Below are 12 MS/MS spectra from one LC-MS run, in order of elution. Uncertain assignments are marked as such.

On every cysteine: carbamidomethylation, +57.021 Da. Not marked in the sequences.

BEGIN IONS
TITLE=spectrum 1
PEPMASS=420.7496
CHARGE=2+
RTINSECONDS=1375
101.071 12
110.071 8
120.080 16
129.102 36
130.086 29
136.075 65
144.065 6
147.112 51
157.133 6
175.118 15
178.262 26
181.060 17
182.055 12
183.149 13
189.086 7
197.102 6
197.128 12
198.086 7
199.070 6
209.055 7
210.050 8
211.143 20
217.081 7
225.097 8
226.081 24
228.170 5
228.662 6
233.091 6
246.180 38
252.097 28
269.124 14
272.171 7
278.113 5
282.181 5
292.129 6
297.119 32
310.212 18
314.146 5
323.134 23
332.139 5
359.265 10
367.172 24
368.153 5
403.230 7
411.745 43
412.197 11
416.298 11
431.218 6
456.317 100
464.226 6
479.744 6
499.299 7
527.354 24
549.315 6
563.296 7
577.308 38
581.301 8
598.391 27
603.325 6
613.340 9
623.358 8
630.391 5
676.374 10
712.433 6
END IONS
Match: QNAAPLVK
Probability: 99%
PTMs: none
Matched intensity: 58%
Source protein: Adenylate kinase isoenzyme 5 (AK5, A0A096N7X5)
Precursor neutral mass: 839.485 Da
Peak labels: y4 (456.317), y1 (147.112), prec-H2O++ (411.745), y2 (246.180), b6-H2O (577.308), y1-H2O (129.102), b3-NH3 (297.119), y1-NH3 (130.086), y6 (598.391), b4-H2O (367.172), y5 (527.354), b2-NH3 (226.081), int(PL) (211.143), int(PLV) (310.212), int(PL-CO) (183.149), a1 (101.071), y3 (359.265), b7-H2O (676.374), b2-H2O (225.097), b5-H2O (464.226), y4++ (228.662), y7 (712.433), b3 (314.146), y2-H2O (228.170), int(APL) (282.181), b4-NH3 (368.153)

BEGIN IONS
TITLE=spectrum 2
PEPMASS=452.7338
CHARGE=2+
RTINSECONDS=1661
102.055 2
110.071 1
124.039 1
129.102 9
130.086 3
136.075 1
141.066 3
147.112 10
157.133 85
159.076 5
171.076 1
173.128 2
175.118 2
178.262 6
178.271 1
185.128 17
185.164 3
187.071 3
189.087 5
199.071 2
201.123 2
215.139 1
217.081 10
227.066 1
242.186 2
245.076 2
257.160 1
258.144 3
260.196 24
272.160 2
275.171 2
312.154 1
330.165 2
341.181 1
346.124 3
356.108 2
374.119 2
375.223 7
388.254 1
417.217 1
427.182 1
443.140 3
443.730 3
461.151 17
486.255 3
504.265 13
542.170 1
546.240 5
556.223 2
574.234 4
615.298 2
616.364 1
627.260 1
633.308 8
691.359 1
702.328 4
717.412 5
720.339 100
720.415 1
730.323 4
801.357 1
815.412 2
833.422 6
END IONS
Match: ALSEEDLK
Probability: 99%
PTMs: none
Matched intensity: 83%
Source protein: Pleckstrin and Sec7 domain containing 3 (PSD3, A0A8I5NIC6)
Precursor neutral mass: 903.453 Da
Peak labels: y6 (720.339), a2 (157.133), y2 (260.196), int(SEED) (461.151), b2 (185.128), y4 (504.265), y1 (147.112), int(SE) (217.081), y1-H2O (129.102), y5 (633.308), y3 (375.223), y7 (833.422), int(SE-CO) (189.087), y6-H2O (702.328), int(SEE) (346.124), y4-H2O (486.255), y1-NH3 (130.086), prec-H2O++ (443.730), y2-H2O (242.186), int(LSE) (330.165), int(LS) (201.123), int(ED) (245.076), int(LS-CO) (173.128), int(EED) (374.119), imm. E (102.055), y5-H2O (615.298), y7-H2O (815.412), b3 (272.160), int(SE-H2O) (199.071), int(EED-H2O) (356.108), y7++ (417.217), int(ED-H2O) (227.066), b6-H2O (627.260), int(LSE-H2O) (312.154)

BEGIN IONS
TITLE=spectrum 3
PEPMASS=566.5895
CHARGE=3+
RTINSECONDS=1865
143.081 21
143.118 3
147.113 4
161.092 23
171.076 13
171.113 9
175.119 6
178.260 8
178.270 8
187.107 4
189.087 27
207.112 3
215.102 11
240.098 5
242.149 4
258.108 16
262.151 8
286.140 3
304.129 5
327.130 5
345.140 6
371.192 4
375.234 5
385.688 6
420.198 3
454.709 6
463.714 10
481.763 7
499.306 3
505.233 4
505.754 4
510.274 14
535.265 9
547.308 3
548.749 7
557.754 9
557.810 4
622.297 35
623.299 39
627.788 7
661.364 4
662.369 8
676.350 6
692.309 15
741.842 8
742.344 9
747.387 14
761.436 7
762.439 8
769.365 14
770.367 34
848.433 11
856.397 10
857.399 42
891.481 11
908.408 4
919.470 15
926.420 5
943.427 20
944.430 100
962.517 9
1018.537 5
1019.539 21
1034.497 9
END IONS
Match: SSSSSEDVASSNQKER
Probability: 75%
Precursor neutral mass: 1696.747 Da
Peak labels: y11-NH3++ (623.299), y8 (919.470), y7 (848.433), y1 (175.119), y9 (1018.537)
Another precursor seems to contribute: STSSFSCLSR (2+), giving b2 (189.087), y2 (262.151), y3 (375.234), y4 (535.265), y5 (622.297), y6 (769.365), y7 (856.397), y8 (943.427)

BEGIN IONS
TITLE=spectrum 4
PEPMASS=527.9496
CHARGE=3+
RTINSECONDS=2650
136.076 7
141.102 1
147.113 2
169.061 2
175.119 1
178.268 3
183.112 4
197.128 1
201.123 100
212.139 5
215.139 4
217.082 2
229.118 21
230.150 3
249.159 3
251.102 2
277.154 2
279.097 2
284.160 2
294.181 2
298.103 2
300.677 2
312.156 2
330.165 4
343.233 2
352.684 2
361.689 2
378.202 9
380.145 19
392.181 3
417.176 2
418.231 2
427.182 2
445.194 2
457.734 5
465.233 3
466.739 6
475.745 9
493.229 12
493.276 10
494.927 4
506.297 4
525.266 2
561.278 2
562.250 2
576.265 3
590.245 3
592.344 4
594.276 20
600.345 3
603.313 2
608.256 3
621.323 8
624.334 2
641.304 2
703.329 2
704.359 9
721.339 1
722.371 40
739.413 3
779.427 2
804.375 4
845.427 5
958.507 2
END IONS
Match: VPEANILGQVGHGYK
Probability: 90%
PTMs: none
Matched intensity: 6%
Source protein: Short/branched chain specific acyl-CoA dehydrogenase, mitochondrial (ACADSB, A0A096NU37)
Precursor neutral mass: 1580.827 Da
Peak labels: imm. Y (136.076), y8 (845.427), y14+++ (494.927), y1 (147.113), y5 (561.278), b6 (624.334), y9 (958.507), b2 (197.128)

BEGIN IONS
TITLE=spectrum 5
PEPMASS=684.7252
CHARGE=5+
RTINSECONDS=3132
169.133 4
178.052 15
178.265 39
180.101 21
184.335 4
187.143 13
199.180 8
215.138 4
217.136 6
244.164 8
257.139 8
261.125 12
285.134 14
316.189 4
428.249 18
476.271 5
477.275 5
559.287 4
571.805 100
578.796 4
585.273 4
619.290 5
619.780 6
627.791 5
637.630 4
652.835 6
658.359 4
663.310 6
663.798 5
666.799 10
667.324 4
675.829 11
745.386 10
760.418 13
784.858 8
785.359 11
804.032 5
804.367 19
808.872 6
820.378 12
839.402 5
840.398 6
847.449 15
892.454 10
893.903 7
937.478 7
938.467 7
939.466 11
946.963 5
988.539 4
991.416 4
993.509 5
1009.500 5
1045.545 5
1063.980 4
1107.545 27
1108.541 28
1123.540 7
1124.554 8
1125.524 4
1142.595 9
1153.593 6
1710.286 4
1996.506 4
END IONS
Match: HFPEAGIHYADSTTGDGKPLAEDYSGNLSLEK
Probability: 90%
PTMs: none
Matched intensity: 14%
Source protein: NADH dehydrogenase [ubiquinone] 1 alpha subcomplex subunit 10, mitochondrial (NDUFA10, A0A8I5N3V0)
Precursor neutral mass: 3418.590 Da
Peak labels: y8 (847.449), b2 (285.134), y7 (760.418), a2 (257.139), b10 (1123.540), b11++ (619.780), y11-NH3++ (619.290), y11++ (627.791), b23+++ (804.032), y4 (476.271), y18++ (946.963), y10 (1125.524)
Another precursor seems to contribute: IM(+15.99)NTFSVMPSPK (2+), giving y2 (244.164), b2 (261.125), y4 (428.249), y5 (559.287), y6 (658.359), y7 (745.386), y8 (892.454), y9 (993.509), y10 (1107.545)

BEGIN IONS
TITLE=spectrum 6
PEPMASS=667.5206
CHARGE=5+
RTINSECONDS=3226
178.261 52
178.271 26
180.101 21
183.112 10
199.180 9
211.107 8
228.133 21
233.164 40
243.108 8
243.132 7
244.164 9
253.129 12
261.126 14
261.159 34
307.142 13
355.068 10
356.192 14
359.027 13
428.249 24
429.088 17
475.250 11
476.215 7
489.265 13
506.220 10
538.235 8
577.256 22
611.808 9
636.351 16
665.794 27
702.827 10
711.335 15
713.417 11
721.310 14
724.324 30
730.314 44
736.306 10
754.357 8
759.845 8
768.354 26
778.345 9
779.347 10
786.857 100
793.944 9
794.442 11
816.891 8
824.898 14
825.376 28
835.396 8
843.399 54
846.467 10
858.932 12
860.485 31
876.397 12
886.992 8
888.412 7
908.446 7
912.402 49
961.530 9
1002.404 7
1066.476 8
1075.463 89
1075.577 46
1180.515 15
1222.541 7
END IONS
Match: LNQPVTHVDQSSDNIIIETLNHEHYECK
Probability: 90%
PTMs: only the fixed ones
Matched intensity: 32%
Source protein: Amine oxidase (MAOA, A0A096P0Q6)
Precursor neutral mass: 3332.567 Da
Peak labels: y12++ (786.857), y13++ (843.399), y11++ (730.314), y10++ (665.794), b14++ (768.354), b2 (228.133), b13++ (711.335), b3 (356.192), y11-H2O++ (721.310), b15++ (824.898), y2 (307.142), b13-NH3++ (702.827), y5 (736.306), y12-NH3++ (778.345), b2-NH3 (211.107), b14-NH3++ (759.845), y7 (1002.404)
Another precursor seems to contribute: IM(+15.99)NTFSVVPSPK (2+), giving y2 (244.164), b2 (261.126), y4 (428.249), b4 (476.215), y7 (713.417), y8 (860.485), b8 (908.446), y9 (961.530), y10 (1075.577)

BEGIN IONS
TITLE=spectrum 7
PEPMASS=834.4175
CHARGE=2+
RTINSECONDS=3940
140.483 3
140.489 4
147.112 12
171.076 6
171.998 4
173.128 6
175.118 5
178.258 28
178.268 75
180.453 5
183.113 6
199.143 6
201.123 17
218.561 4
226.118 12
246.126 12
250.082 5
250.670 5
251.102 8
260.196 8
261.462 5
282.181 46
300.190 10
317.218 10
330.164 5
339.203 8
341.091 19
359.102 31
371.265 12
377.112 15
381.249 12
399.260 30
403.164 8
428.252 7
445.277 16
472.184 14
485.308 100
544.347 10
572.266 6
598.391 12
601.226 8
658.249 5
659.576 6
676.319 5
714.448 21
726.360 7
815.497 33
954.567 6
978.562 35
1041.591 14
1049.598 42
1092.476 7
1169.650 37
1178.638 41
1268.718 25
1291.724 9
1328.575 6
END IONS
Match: ESCLEAYTGIVQGLK
Probability: 99%
PTMs: only the fixed ones
Matched intensity: 36%
Source protein: Importin subunit beta-1 (KPNB1, A0A096P541)
Precursor neutral mass: 1666.820 Da
Peak labels: y10 (1049.598), y11 (1178.638), y9 (978.562), y8 (815.497), b3-H2O (359.102), y7 (714.448), y4 (445.277), b3 (377.112), b4-H2O (472.184), y1 (147.112), y5 (544.347), y3 (317.218), y3-NH3 (300.190), y12 (1291.724), int(CLE) (403.164), y2 (260.196), b5-H2O (601.226), y4-NH3 (428.252)
Another precursor seems to contribute: VTVVVGASQDIIPQLK (2+), giving b2 (201.123), b4 (399.260), y4 (485.308), y5 (598.391), y9 (1041.591), y11 (1169.650), y12 (1268.718)

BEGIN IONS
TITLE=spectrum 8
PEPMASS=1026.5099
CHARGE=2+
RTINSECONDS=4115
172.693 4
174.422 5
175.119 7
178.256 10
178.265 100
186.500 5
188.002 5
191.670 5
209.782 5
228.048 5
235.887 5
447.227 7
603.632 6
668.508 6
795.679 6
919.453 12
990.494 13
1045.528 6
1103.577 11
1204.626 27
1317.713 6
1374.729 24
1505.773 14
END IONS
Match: LGNDFMGITLASSQAVSNAR
Probability: 90%
PTMs: none
Matched intensity: 41%
Source protein: Glyoxalase domain-containing protein 4 (GLOD4, A0A2I3LP54)
Precursor neutral mass: 2051.005 Da
Peak labels: y12 (1204.626), y14 (1374.729), y15 (1505.773), y10 (990.494), y9 (919.453), y11 (1103.577), y4 (447.227), y1 (175.119), y13 (1317.713)

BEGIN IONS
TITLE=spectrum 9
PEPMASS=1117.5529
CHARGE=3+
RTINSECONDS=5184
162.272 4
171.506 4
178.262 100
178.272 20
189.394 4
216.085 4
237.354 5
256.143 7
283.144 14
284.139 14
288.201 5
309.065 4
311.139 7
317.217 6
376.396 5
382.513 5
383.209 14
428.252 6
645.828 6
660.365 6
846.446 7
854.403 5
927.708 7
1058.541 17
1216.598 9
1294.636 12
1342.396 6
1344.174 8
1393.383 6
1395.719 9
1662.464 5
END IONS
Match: YFAPWVGVAEDPVTGSAHAVLSSYWSQQLGK
Probability: 60%
Precursor neutral mass: 3349.637 Da
Peak labels: y20++ (1058.541), a2 (283.144), int(PWV) (383.209), y12 (1395.719), y7 (846.446), b2 (311.139), y6 (660.365), y3 (317.217), y4-NH3 (428.252)

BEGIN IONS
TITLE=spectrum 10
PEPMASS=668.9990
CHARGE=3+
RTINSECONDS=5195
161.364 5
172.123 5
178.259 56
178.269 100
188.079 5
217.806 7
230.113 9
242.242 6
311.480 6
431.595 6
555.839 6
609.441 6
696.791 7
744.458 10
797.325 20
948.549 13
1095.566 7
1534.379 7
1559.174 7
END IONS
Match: HFFSDYLM(+15.99)GFINSGILK
Probability: 90%
PTMs: oxidation on M8
Matched intensity: 17%
Source protein: Lymphocyte antigen 6H (LY6H, A0A2I3LZX1)
Precursor neutral mass: 2003.975 Da
Peak labels: b6 (797.325), y9 (948.549), y7 (744.458), y10 (1095.566)

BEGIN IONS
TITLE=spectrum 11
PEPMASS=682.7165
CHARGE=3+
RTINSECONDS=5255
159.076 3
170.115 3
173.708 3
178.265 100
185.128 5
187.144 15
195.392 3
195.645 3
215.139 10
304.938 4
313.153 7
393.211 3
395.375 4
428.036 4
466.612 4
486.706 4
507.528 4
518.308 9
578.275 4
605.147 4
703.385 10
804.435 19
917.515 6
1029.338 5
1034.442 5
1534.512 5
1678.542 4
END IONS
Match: ALLLNELGGFTITGQPVFR
Probability: 90%
PTMs: none
Matched intensity: 20%
Source protein: Sodium/calcium exchanger 1 (SLC8A1, A0A2I3LJJ3)
Precursor neutral mass: 2045.128 Da
Peak labels: y7 (804.435), y6 (703.385), y4 (518.308), y8 (917.515), b2 (185.128)

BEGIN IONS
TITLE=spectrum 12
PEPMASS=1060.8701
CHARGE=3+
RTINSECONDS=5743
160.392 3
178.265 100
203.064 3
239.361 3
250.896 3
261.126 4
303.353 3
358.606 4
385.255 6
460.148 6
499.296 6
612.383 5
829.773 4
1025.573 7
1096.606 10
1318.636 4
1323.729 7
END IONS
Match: ITWDELAASGLPSCDAAVNLAGENILNPLR
Probability: 60%
Precursor neutral mass: 3179.588 Da
Peak labels: y10 (1096.606), y9 (1025.573), y12 (1323.729), y3 (385.255), int(PSCD) (460.148), y4 (499.296), y5 (612.383)

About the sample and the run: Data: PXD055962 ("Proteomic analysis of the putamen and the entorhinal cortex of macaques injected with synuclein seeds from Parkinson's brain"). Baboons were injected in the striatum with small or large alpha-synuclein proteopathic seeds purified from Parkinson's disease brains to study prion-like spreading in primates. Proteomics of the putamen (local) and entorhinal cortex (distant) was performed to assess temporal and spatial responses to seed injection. The sample: organism: Papio (baboon). Proteins were cut into peptides with trypsin. Which instrument and fragmentation? Orbitrap Fusion Lumos and HCD.